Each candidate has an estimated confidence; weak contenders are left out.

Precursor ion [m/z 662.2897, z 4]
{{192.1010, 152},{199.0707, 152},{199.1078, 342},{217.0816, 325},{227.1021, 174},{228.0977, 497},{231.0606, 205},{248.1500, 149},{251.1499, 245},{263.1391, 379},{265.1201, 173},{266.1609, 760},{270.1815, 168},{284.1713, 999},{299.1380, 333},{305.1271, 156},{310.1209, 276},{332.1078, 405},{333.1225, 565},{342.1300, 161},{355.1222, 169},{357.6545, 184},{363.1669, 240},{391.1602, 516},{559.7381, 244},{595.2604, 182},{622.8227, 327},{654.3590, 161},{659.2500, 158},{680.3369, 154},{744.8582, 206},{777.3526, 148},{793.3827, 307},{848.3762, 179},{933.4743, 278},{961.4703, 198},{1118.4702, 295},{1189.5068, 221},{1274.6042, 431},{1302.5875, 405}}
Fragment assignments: 284.1713: y2, 654.3590: y6, 622.8227: y11++, 680.3369: y12++, 744.8582: y13++, 793.3827: y14++, 333.1225: b3, 659.2500: b5, 266.1609: y2-H2O, 305.1271: a3, 332.1078: int TDD, 342.1300: int PED, 391.1602: int DFAG
Call: TGC(pam)YYTDDAPEDTRDFAGEALHK
Chance of being right: 40%
Could also be: anything else (60%)

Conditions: Digestion of the proteins employed trypsin. Dissociation method: HCD.